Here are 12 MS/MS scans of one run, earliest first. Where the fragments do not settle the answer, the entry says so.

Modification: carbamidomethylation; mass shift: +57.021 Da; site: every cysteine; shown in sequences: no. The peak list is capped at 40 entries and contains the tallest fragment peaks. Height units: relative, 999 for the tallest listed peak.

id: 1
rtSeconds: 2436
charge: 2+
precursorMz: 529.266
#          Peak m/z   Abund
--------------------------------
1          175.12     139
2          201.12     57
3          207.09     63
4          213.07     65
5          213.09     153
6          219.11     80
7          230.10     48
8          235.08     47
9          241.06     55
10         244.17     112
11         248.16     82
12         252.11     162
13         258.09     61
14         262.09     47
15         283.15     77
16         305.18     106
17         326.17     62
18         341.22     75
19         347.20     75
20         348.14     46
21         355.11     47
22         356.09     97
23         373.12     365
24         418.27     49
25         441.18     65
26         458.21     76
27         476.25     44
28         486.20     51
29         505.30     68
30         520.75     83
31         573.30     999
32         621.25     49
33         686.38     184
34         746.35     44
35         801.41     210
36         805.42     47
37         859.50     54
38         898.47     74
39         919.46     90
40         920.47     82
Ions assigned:
ion	m/z
b2	252.11
y3	305.18
y8	919.46
y2	248.16
y5	505.30
y4-NH3^2	201.12
y4	418.27
b5-H2O	621.25
y7	805.42
b2-NH3	235.08
b3-H2O	348.14
Match: HNNWSLGTK with an M+1 precursor, 0.99
Precursor neutral mass: 1056.517 Da (M+1 peak)

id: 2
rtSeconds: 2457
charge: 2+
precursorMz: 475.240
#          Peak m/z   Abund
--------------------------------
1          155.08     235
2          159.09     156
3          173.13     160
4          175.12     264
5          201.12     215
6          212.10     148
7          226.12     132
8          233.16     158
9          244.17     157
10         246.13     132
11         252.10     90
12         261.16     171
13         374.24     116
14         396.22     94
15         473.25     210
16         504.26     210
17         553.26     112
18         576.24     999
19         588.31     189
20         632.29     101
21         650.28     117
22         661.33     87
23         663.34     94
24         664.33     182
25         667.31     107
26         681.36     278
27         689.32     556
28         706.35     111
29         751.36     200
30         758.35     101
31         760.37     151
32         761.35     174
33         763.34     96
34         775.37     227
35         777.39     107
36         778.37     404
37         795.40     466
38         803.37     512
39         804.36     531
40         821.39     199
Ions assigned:
ion	m/z
b6	576.24
b7	689.32
b8	803.37
y7	795.40
y7-NH3	778.37
y6	681.36
b2	155.08
a8	775.37
y6-NH3	664.33
y2	261.16
internal PN	212.10
y3	374.24
y7-H2O	777.39
y6-H2O	663.34
b3-NH3	252.10
a7	661.33
Match: GPNGLDLNK, carrying a sodium ion in place of a proton (+21.982 Da) at an undetermined site, 0.90
Precursor neutral mass: 948.465 Da

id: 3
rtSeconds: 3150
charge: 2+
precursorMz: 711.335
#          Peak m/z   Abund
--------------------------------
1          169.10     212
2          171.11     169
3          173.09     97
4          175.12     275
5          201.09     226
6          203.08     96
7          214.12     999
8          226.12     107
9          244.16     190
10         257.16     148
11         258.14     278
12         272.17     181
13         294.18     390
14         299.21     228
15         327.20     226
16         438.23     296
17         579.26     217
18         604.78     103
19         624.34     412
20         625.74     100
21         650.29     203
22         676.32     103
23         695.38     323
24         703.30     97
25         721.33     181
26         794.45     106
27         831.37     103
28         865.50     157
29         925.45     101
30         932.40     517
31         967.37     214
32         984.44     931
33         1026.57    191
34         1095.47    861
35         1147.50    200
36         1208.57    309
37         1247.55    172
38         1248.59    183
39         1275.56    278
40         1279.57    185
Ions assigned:
ion	m/z
b3	214.12
b10	984.44
y9	1095.47
y8	932.40
y10	1208.57
y3	438.23
b12	1275.56
y2-NH3	258.14
a4	299.21
b4	327.20
b11	1147.50
y11	1279.57
y2-H2O	257.16
y10^2	604.78
y6	703.30
Match: AAALYTQAGDYQK with a sodium ion in place of a proton (+21.982 Da) (unlocalised), 0.90
Precursor neutral mass: 1420.655 Da

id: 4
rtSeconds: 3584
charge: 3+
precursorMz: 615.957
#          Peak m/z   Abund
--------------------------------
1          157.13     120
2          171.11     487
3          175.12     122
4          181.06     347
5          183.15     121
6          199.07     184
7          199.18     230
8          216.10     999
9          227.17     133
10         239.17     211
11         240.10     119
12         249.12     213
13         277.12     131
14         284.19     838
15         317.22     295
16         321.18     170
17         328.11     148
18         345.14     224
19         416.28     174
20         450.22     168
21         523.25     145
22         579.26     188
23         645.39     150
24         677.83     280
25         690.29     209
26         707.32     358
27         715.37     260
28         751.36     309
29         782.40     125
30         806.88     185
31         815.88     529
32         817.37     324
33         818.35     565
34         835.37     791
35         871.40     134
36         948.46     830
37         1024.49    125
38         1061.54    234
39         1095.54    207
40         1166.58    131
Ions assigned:
ion	m/z
b2	216.10
y15^2	815.88
y14^2	751.36
y3	317.22
y13^2	677.83
b3	345.14
y10	1095.54
y15-H2O^2	806.88
b2-NH3	199.07
y4	416.28
y6	645.39
b3-NH3	328.11
y16-NH3^2	871.40
y11	1166.58
y9	1024.49
Match: SQEFSTAADNQTQVGIK plus a sodium ion in place of a proton (+21.982 Da), site not determined, 0.90
Precursor neutral mass: 1844.849 Da

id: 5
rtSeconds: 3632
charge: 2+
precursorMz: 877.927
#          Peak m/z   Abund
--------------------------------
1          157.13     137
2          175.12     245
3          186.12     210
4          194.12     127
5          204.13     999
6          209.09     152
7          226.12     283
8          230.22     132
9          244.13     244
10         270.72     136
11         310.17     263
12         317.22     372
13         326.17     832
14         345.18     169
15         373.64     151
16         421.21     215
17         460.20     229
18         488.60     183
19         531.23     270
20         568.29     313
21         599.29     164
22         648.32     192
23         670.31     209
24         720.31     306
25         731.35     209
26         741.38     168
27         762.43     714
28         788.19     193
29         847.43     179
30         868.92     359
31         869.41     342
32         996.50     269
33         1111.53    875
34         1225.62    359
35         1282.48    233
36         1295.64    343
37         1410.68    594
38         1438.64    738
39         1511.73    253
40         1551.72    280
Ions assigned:
ion	m/z
y2	204.13
y12	1111.53
b15	1438.64
y15	1410.68
y3	317.22
prec-H2O^2	868.92
y14	1295.64
prec-NH3^2	869.41
b2-H2O	226.12
b16	1551.72
b5	531.23
y16	1511.73
b2	244.13
b4	460.20
y2-H2O	186.12
b3	345.18
Match: DKTDALDAAGNTTAAIGK with a sodium ion in place of a proton (+21.982 Da); the site is not settled, 0.40
Precursor neutral mass: 1753.839 Da

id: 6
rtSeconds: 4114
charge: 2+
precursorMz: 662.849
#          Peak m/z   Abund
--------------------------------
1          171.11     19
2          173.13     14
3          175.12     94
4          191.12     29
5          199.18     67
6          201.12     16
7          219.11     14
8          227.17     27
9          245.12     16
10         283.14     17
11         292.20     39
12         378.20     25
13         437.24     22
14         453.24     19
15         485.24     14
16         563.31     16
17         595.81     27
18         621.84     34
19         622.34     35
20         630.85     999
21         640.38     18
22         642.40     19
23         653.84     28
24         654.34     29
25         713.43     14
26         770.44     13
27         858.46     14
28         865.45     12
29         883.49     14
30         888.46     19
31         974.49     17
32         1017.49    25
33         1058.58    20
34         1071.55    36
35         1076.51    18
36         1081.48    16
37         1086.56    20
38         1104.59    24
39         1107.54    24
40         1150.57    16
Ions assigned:
ion	m/z
prec-CH4SO^2	630.85
y1	175.12
a2	199.18
prec-H2O^2+i	654.34
prec-H2O^2	653.84
b2	227.17
b3	378.20
b11	1150.57
y2-NH3	245.12
y10-NH3	1081.48
y7	713.43
y9-CH4SO	883.49
Match: LIESM[Oxidation]APGIISR + a sodium ion in place of a proton (+21.982 Da) (site open), 0.40
Precursor neutral mass: 1323.683 Da

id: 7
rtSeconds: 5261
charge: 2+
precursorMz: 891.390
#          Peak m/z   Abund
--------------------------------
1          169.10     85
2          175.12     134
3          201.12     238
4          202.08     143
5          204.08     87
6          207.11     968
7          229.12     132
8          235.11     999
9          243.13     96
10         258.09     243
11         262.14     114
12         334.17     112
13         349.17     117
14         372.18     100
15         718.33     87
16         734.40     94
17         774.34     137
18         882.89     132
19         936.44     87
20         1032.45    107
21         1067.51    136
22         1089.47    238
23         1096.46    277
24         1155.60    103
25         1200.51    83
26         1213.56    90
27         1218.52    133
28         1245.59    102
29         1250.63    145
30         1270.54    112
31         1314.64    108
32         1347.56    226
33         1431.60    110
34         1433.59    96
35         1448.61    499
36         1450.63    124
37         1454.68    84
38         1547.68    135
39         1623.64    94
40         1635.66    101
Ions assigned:
ion	m/z
b2	235.11
a2	207.11
y12	1448.61
y9	1089.47
internal VT	201.12
y11	1347.56
y13^2	774.34
y13	1547.68
y10	1218.52
prec-NH3^2	882.89
y3	349.17
y2	262.14
b3	334.17
b11	1270.54
y12-NH3	1431.60
b14	1635.66
b12	1433.59
y10-H2O	1200.51
Match: SFVTEEAEIQNYSDK and a sodium ion in place of a proton (+21.982 Da), position not fixed by the fragments, 0.90
Precursor neutral mass: 1780.765 Da

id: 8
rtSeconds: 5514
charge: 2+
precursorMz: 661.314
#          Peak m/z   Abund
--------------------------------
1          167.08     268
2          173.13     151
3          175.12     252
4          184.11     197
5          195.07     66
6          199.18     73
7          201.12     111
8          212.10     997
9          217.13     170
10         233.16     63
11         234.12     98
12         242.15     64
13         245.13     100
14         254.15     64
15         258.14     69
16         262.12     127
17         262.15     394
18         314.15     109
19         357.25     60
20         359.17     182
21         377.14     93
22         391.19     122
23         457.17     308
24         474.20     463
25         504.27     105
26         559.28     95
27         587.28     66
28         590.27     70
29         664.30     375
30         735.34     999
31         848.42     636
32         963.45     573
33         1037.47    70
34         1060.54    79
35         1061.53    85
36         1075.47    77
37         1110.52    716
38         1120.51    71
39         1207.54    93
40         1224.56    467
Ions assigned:
ion	m/z
y6	735.34
b2	212.10
y9	1110.52
y7	848.42
y8	963.45
y10	1224.56
b4	474.20
y2	262.15
y5	664.30
b4-NH3	457.17
y1	175.12
a2	184.11
b3	359.17
internal NF	262.12
y4	504.27
y2-NH3	245.13
internal NF-CO	234.12
a5	559.28
y10-NH3	1207.54
internal NFD	377.14
b5	587.28
b2-NH3	195.07
Match: PNFDIACVE[Methyl]SR, 0.60
Precursor neutral mass: 1320.613 Da

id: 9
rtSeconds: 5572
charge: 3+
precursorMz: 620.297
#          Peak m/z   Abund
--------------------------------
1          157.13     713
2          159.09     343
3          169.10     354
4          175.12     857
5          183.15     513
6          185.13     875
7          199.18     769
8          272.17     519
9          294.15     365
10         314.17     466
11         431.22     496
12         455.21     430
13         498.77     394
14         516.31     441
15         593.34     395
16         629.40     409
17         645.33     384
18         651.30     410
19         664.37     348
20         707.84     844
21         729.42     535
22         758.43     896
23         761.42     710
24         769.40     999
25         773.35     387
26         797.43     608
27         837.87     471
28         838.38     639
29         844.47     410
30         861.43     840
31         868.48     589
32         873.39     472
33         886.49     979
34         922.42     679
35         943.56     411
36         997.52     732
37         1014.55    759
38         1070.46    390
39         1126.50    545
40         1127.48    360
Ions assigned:
ion	m/z
b2	185.13
y1	175.12
y13^2	707.84
a2	157.13
y7	761.42
y15^2+i	838.38
y16^2	873.39
y15^2	837.87
b3	314.17
y5	593.34
y14^2	773.35
y6	664.37
Match: LAEMPADQGYPAYLAAR plus a sodium ion in place of a proton (+21.982 Da), site not determined, 0.90
Precursor neutral mass: 1857.869 Da

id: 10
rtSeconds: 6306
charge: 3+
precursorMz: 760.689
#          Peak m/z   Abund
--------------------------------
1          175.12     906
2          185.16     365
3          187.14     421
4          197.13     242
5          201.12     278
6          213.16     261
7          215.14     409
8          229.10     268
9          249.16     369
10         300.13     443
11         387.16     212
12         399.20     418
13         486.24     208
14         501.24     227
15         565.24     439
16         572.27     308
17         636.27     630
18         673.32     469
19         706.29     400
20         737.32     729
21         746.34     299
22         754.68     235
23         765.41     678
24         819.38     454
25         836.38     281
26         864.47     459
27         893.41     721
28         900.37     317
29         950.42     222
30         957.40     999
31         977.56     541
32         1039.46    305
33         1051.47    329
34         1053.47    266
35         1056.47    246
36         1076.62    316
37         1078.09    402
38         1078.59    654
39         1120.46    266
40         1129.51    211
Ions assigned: nothing assigned
Match: unassigned
Precursor neutral mass: 2279.045 Da

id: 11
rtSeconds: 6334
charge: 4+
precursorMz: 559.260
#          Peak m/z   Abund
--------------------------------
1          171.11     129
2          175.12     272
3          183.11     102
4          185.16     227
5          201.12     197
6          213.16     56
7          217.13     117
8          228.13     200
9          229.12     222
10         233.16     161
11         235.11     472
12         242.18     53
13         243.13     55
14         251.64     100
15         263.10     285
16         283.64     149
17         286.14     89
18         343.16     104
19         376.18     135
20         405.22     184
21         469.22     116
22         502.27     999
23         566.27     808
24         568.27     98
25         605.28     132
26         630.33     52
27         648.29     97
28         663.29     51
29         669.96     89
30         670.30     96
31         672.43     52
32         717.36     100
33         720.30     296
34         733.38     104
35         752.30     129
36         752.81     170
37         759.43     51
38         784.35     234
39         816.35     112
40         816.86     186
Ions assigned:
ion	m/z
y4-CH4SO	502.27
y4	566.27
y12-CH4SO^2	720.30
y1	175.12
y13-CH4SO^2	784.35
b3	228.13
y13^2+i	816.86
y3-CH4SO	405.22
y4^2	283.64
internal LDF	376.18
y12^2	752.30
y3	469.22
y13^2	816.35
b4	343.16
y4-CH4SO^2	251.64
y6-CH4SO	717.36
b12^2	670.30
internal GLD	286.14
y5-CH4SO	630.33
Match: GGLDFLKDDENINSQPFM[Oxidation]R with a sodium ion in place of a proton (+21.982 Da) (unlocalised), 0.40
Precursor neutral mass: 2233.011 Da

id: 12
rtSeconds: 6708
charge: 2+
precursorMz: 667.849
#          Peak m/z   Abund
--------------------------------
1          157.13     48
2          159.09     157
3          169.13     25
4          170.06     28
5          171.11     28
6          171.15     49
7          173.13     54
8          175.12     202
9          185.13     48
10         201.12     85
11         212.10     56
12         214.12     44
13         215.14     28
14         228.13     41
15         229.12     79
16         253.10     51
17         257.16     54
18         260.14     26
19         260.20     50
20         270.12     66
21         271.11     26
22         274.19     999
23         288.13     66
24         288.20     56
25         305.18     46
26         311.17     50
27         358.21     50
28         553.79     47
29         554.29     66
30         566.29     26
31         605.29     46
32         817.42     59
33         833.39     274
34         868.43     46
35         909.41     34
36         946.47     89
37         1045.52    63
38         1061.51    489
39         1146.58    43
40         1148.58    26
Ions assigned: nothing assigned
Match: no reliable match
Precursor neutral mass: 1333.683 Da

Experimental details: The digesting enzyme was trypsin. Fragment spectra were generated by HCD and measured on Q Exactive.